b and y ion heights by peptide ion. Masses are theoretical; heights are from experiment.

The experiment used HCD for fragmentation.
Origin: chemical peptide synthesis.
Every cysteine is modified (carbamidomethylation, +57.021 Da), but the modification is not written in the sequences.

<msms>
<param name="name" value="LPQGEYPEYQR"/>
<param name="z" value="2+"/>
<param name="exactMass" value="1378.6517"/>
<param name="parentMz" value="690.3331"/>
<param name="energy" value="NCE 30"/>
<data>
  <ion mz="175.119" intensity="132" ann="y1"/>
  <ion mz="211.144" intensity="148" ann="b2"/>
  <ion mz="303.178" intensity="53" ann="y2"/>
  <ion mz="339.203" intensity="74" ann="b3"/>
  <ion mz="346.672" intensity="43" ann="y5++"/>
  <ion mz="396.224" intensity="41" ann="b4"/>
  <ion mz="466.241" intensity="80" ann="y3"/>
  <ion mz="525.267" intensity="64" ann="b5"/>
  <ion mz="585.265" intensity="52" ann="y9++"/>
  <ion mz="595.283" intensity="59" ann="y4"/>
  <ion mz="633.791" intensity="999" ann="y10++"/>
  <ion mz="692.336" intensity="335" ann="y5"/>
  <ion mz="855.400" intensity="202" ann="y6"/>
  <ion mz="984.442" intensity="99" ann="y7"/>
  <ion mz="1041.464" intensity="348" ann="y8"/>
  <ion mz="1169.522" intensity="193" ann="y9"/>
</data>
</msms>

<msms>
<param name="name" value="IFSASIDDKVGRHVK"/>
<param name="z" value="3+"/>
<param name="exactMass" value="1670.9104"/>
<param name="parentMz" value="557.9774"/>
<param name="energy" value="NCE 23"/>
<data>
  <ion mz="147.113" intensity="35" ann="y1"/>
  <ion mz="261.160" intensity="161" ann="b2"/>
  <ion mz="348.192" intensity="17" ann="b3"/>
  <ion mz="469.780" intensity="11" ann="y8++"/>
  <ion mz="527.294" intensity="12" ann="y9++"/>
  <ion mz="583.836" intensity="19" ann="y10++"/>
  <ion mz="627.352" intensity="65" ann="y11++"/>
  <ion mz="662.870" intensity="88" ann="y12++"/>
  <ion mz="706.386" intensity="999" ann="y13++"/>
  <ion mz="763.410" intensity="12" ann="b14++"/>
  <ion mz="779.920" intensity="321" ann="y14++"/>
</data>
</msms>

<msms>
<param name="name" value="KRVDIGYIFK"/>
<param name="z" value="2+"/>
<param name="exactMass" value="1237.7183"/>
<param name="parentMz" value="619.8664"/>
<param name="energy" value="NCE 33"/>
<data>
  <ion mz="147.113" intensity="503" ann="y1"/>
  <ion mz="285.203" intensity="32" ann="b2"/>
  <ion mz="294.181" intensity="864" ann="y2"/>
  <ion mz="306.695" intensity="14" ann="b5++"/>
  <ion mz="407.265" intensity="82" ann="y3"/>
  <ion mz="416.737" intensity="205" ann="b7++"/>
  <ion mz="473.279" intensity="59" ann="b8++"/>
  <ion mz="499.299" intensity="246" ann="b4"/>
  <ion mz="546.814" intensity="36" ann="b9++"/>
  <ion mz="555.819" intensity="45" ann="y9++"/>
  <ion mz="570.329" intensity="22" ann="y4"/>
  <ion mz="612.383" intensity="81" ann="b5"/>
  <ion mz="627.350" intensity="44" ann="y5"/>
  <ion mz="669.404" intensity="129" ann="b6"/>
  <ion mz="740.434" intensity="77" ann="y6"/>
  <ion mz="832.468" intensity="999" ann="b7"/>
  <ion mz="855.461" intensity="19" ann="y7"/>
  <ion mz="945.552" intensity="816" ann="b8"/>
  <ion mz="954.529" intensity="37" ann="y8"/>
  <ion mz="1092.620" intensity="270" ann="b9"/>
  <ion mz="1110.631" intensity="75" ann="y9"/>
</data>
</msms>

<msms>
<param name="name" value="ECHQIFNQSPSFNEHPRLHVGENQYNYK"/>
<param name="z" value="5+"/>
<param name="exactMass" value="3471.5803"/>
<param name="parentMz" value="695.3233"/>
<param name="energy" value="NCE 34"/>
<data>
  <ion mz="147.113" intensity="946" ann="y1"/>
  <ion mz="310.176" intensity="634" ann="y2"/>
  <ion mz="424.219" intensity="438" ann="y3"/>
  <ion mz="427.139" intensity="449" ann="b3"/>
  <ion mz="465.200" intensity="178" ann="b7++"/>
  <ion mz="529.230" intensity="140" ann="b8++"/>
  <ion mz="555.198" intensity="999" ann="b4"/>
  <ion mz="587.282" intensity="489" ann="y4"/>
  <ion mz="668.282" intensity="964" ann="b5"/>
  <ion mz="715.341" intensity="204" ann="y5"/>
  <ion mz="715.680" intensity="231" ann="y17+++"/>
  <ion mz="744.691" intensity="342" ann="y18+++"/>
  <ion mz="777.042" intensity="677" ann="y19+++"/>
  <ion mz="809.410" intensity="936" ann="y13++"/>
  <ion mz="815.350" intensity="429" ann="b6"/>
  <ion mz="829.384" intensity="221" ann="y6"/>
  <ion mz="877.940" intensity="343" ann="y14++"/>
  <ion mz="929.393" intensity="235" ann="b7"/>
  <ion mz="942.461" intensity="279" ann="y15++"/>
  <ion mz="999.482" intensity="208" ann="y16++"/>
  <ion mz="1015.448" intensity="357" ann="y8"/>
  <ion mz="1114.516" intensity="244" ann="y9"/>
</data>
</msms>

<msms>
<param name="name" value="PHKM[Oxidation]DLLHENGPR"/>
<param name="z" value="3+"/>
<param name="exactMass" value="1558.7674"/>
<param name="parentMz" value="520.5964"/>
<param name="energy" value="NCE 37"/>
<data>
  <ion mz="175.119" intensity="360" ann="y1"/>
  <ion mz="235.119" intensity="722" ann="b2"/>
  <ion mz="272.172" intensity="99" ann="y2"/>
  <ion mz="329.193" intensity="129" ann="y3"/>
  <ion mz="355.172" intensity="699" ann="y6++"/>
  <ion mz="411.714" intensity="72" ann="y7++"/>
  <ion mz="443.236" intensity="618" ann="y4"/>
  <ion mz="468.257" intensity="118" ann="y8++"/>
  <ion mz="572.279" intensity="999" ann="y5"/>
  <ion mz="599.288" intensity="61" ann="y10++"/>
  <ion mz="625.276" intensity="57" ann="b5"/>
  <ion mz="663.335" intensity="198" ann="y11++"/>
  <ion mz="693.335" intensity="46" ann="b12++"/>
  <ion mz="709.338" intensity="926" ann="y6"/>
  <ion mz="731.865" intensity="72" ann="y12++"/>
  <ion mz="738.360" intensity="47" ann="b6"/>
  <ion mz="822.422" intensity="242" ann="y7"/>
  <ion mz="935.506" intensity="156" ann="y8"/>
  <ion mz="1050.533" intensity="140" ann="y9"/>
</data>
</msms>

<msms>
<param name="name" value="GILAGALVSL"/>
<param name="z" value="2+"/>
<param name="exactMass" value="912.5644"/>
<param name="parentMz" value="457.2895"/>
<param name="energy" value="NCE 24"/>
<data>
  <ion mz="132.102" intensity="604" ann="y1"/>
  <ion mz="171.113" intensity="161" ann="b2"/>
  <ion mz="219.134" intensity="999" ann="y2"/>
  <ion mz="284.197" intensity="243" ann="b3"/>
  <ion mz="483.293" intensity="193" ann="b6"/>
  <ion mz="596.377" intensity="258" ann="b7"/>
  <ion mz="695.445" intensity="248" ann="b8"/>
  <ion mz="743.466" intensity="145" ann="y8"/>
  <ion mz="782.477" intensity="140" ann="b9"/>
</data>
</msms>

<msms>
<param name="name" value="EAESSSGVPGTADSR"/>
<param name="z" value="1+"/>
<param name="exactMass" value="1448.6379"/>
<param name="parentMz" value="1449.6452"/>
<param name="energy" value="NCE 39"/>
<data>
  <ion mz="175.119" intensity="118" ann="y1"/>
  <ion mz="201.087" intensity="86" ann="b2"/>
  <ion mz="262.151" intensity="999" ann="y2"/>
  <ion mz="703.337" intensity="120" ann="y7"/>
</data>
</msms>

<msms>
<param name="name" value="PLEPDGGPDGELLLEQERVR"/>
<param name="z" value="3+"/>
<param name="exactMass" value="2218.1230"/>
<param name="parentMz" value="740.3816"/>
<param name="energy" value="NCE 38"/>
<data>
  <ion mz="175.119" intensity="339" ann="y1"/>
  <ion mz="211.144" intensity="743" ann="b2"/>
  <ion mz="274.187" intensity="57" ann="y2"/>
  <ion mz="340.187" intensity="278" ann="b3"/>
  <ion mz="344.198" intensity="32" ann="y5++"/>
  <ion mz="430.288" intensity="77" ann="y3"/>
  <ion mz="521.804" intensity="54" ann="y8++"/>
  <ion mz="578.346" intensity="122" ann="y9++"/>
  <ion mz="671.378" intensity="999" ann="y11++"/>
  <ion mz="687.390" intensity="94" ann="y5"/>
  <ion mz="728.891" intensity="59" ann="y12++"/>
  <ion mz="777.418" intensity="166" ann="y13++"/>
  <ion mz="805.928" intensity="106" ann="y14++"/>
  <ion mz="816.432" intensity="38" ann="y6"/>
  <ion mz="834.439" intensity="898" ann="y15++"/>
  <ion mz="891.953" intensity="200" ann="y16++"/>
  <ion mz="940.479" intensity="430" ann="y17++"/>
  <ion mz="1005.000" intensity="45" ann="y18++"/>
  <ion mz="1341.749" intensity="50" ann="y11"/>
</data>
</msms>

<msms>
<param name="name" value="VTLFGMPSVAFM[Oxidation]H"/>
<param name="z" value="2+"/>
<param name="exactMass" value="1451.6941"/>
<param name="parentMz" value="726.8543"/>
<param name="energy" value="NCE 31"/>
<data>
  <ion mz="156.077" intensity="120" ann="y1"/>
  <ion mz="201.123" intensity="197" ann="b2"/>
  <ion mz="303.112" intensity="163" ann="y2"/>
  <ion mz="314.207" intensity="69" ann="b3"/>
  <ion mz="402.689" intensity="119" ann="y7++"/>
  <ion mz="450.181" intensity="162" ann="y3"/>
  <ion mz="461.276" intensity="24" ann="b4"/>
  <ion mz="468.209" intensity="27" ann="y8++"/>
  <ion mz="518.297" intensity="39" ann="b5"/>
  <ion mz="521.218" intensity="217" ann="y4"/>
  <ion mz="570.254" intensity="18" ann="y10++"/>
  <ion mz="620.286" intensity="59" ann="y5"/>
  <ion mz="626.796" intensity="11" ann="y11++"/>
  <ion mz="707.318" intensity="52" ann="y6"/>
  <ion mz="804.371" intensity="999" ann="y7"/>
  <ion mz="935.411" intensity="77" ann="y8"/>
  <ion mz="992.433" intensity="328" ann="y9"/>
  <ion mz="1139.501" intensity="197" ann="y10"/>
  <ion mz="1252.585" intensity="48" ann="y11"/>
  <ion mz="1353.633" intensity="6" ann="y12"/>
</data>
</msms>